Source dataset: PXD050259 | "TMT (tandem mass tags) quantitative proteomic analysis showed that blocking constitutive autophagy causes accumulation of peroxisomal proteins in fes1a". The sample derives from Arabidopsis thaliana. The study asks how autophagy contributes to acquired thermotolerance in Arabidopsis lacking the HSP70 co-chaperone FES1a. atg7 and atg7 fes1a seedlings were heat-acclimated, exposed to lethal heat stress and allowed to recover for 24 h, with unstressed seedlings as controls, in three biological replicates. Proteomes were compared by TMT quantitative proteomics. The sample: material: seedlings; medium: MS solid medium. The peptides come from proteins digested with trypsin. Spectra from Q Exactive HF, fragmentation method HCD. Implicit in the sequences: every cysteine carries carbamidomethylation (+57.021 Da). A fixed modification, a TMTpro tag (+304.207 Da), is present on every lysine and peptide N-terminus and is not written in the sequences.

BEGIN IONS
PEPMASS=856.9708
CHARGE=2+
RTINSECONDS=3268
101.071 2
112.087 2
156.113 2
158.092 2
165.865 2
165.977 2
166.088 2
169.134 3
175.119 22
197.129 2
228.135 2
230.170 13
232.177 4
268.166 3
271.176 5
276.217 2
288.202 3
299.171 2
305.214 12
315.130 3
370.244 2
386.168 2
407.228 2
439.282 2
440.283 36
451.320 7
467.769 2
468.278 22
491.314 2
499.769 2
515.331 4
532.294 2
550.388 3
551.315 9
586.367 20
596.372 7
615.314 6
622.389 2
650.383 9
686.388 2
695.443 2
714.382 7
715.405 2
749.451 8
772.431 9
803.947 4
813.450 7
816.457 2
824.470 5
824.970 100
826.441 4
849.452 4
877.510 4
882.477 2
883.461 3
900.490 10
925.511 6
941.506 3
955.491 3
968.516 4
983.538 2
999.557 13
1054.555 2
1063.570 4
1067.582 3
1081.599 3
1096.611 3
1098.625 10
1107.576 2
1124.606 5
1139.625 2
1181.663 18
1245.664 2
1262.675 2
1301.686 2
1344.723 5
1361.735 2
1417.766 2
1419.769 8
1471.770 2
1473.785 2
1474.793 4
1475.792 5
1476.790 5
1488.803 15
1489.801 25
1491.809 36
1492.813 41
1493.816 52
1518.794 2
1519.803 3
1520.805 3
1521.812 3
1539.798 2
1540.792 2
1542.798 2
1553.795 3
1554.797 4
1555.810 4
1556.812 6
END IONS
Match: YM(ox)VVQGEAGAVIR
Reliability: 0.99
Elemental formula: C69[13C]7H126N18[15N]2O22S | Theoretical neutral mass: 1711.9252 Da | Precursor mass error: +1.1 ppm | Intensity explained: 52% | Backbone bonds with an ion: 10 of 12 | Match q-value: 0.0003
What each peak is: y1 175.119 | y2 288.202 | y5 515.331 | y6 586.367 | y7 715.405 | y8 772.431 | y9 900.490 | y10 999.557 | y11 1098.625 | y12 1245.664 | b1 468.278 | b2 615.314 | b3 714.382 | b4 813.450 | b5 941.506 | y1-NH3 158.092 | y2-NH3 271.176 | y3-NH3 370.244 | y9-H2O 882.477 | y9-NH3 883.461 | y11-NH3 1081.599 | y12-CH4SO 1181.663 | b2-CH4SO 551.315 | b3-CH4SO 650.383 | b4-CH4SO 749.451 | b5-CH4SO 877.510 | b7-CH4SO 1063.570 | b10-CH4SO 1262.675 | b11-CH4SO 1361.735 | b12-H2O 1520.805 | a1 440.283 | a3 686.388 | parent-CH4SO²⁺ 824.970 | int. GAV 228.135 | int. AGAV 299.171 | int. QGE 315.130 | int. QGEA 386.168 | Q immonium 101.071 | R-NH3 immonium 112.087 | intact tag 305.214 | b12-H2O isotope 1521.812